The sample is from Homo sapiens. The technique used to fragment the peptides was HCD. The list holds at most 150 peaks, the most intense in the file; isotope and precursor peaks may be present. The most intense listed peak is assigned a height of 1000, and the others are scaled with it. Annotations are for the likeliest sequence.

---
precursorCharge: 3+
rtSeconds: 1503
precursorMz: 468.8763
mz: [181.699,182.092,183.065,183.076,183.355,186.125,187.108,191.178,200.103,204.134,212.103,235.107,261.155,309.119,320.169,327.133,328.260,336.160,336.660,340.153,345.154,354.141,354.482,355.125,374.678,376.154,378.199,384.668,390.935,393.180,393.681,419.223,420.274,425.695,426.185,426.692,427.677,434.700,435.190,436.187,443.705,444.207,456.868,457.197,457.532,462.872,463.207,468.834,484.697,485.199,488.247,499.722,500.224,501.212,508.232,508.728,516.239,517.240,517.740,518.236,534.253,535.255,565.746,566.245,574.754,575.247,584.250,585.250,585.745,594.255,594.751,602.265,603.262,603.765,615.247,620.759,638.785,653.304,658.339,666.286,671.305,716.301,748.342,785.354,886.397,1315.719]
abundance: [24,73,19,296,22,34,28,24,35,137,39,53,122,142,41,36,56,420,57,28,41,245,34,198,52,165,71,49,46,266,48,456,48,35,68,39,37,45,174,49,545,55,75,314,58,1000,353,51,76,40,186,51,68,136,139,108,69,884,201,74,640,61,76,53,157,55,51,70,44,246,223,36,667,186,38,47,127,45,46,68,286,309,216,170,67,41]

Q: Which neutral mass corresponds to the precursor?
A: 1403.607 Da, the result of (m/z minus 1.00728) times 3.

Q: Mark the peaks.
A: y2 204.134; y3 261.155; y5 419.223; y6 534.253; y7 671.305; y7^2 336.160; y8 785.354; y8^2 393.180; y9 886.397; y9^2 443.705; y10^2 517.240; y11^2 574.754; y12^2 603.262; y13^2 638.785; b2 200.103; b8^2 436.187; y2-H2O 186.125; y2-NH3 187.108; y6-H2O 516.239; y7-H2O 653.304; y8-NH3^2 384.668; y9-H2O^2 434.700; y9-NH3^2 435.190; y10-H2O^2 508.232; y11-H2O^2 565.746; y12-H2O^2 594.255; b2-H2O 182.092; b2-NH3 183.076; b4-H2O 354.141; b4-NH3 355.125; b5-H2O 501.212; b6-H2O 602.265; b7-H2O 716.301; b8-NH3^2 427.677; b9-H2O^2 484.697; b13-H2O^2 620.759; p-H2O^3 462.872; internal FTNH 500.224; y7^2 13C 336.660; y8^2 13C 393.681; y9^2 13C 444.207; p-H2O^3 13C 463.207; b9-H2O^2 13C 485.199; y10^2 13C 517.740; y6 13C 535.255; y11-H2O^2 13C 566.245; y12^2 13C 603.765

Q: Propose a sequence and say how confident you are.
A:
- QAGDFTNHN[Deamidated]GTGGK - 99%